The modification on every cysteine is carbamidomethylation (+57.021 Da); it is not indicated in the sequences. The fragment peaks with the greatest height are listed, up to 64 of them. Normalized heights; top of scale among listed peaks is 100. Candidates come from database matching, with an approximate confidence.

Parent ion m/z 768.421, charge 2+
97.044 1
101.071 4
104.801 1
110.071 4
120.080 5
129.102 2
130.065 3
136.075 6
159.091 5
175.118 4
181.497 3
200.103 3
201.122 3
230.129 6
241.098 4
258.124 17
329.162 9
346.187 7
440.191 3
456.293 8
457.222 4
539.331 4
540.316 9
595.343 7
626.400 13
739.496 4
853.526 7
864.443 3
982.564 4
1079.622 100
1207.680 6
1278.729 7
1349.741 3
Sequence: WAAQPENLGLPALR (confident)
PTMs: none; Bond coverage: 9 of 13; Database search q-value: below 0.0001; Source protein: NAD(+) synthase (glutamine-hydrolyzing) (TGME49_269800, S8G9F6); Organism: Toxoplasma gondii; Residues the ladder does not order: N7-L8, G9-L10, P11-L13
Fragment assignments: 101.071 = Q immonium; 159.091 = W immonium; 175.118 = y1+; 200.103 = int. AQ; 230.129 = a2+; 258.124 = b2+; 329.162 = b3+; 440.191 = b4-NH3+; 456.293 = y4+; 457.222 = b4+; 540.316 = y10++; 595.343 = y11-H2O++; 626.400 = y6+; 853.526 = y8+; 982.564 = y9+; 1079.622 = y10+; 1207.680 = y11+; 1278.729 = y12+; 1349.741 = y13+

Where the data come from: The analysed material came from Toxoplasma gondii ME49. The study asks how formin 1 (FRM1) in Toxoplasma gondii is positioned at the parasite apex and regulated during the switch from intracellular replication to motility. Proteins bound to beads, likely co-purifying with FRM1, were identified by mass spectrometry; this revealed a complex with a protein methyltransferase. Conditions of this sample: strain: ME49; extract: in-gel tryptic digest. Proteins were digested with trypsin. Measurements were performed with Orbitrap Eclipse as the instrument.